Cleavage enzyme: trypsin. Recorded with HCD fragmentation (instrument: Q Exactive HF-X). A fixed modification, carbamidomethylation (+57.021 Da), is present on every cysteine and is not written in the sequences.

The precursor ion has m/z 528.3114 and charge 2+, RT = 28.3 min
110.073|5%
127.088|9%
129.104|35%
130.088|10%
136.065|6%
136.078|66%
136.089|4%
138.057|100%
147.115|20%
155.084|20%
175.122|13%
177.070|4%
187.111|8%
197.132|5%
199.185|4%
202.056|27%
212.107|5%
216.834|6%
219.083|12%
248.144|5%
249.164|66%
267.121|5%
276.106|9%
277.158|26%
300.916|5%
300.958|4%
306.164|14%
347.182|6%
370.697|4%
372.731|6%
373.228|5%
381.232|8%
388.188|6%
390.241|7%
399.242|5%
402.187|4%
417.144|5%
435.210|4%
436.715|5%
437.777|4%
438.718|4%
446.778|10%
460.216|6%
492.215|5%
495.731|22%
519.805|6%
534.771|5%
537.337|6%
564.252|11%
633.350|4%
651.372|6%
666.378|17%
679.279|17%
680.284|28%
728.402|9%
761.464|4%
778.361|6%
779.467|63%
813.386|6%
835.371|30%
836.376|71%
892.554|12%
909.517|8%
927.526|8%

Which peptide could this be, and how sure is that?
YLLERPHK (prob. 95%)

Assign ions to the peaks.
{"147.12": "y1", "381.23": "y3", "537.34": "y4", "666.38": "y5", "779.47": "y6", "892.55": "y7", "446.78": "y7++", "277.16": "b2", "390.24": "b3", "129.10": "y1-H2O", "130.09": "y1-NH3", "437.78": "y7-H2O++", "249.16": "a2", "399.24": "int LER", "110.07": "immonium H", "136.08": "immonium Y"}

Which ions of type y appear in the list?
y1, y3, y4, y5, y6 and y7.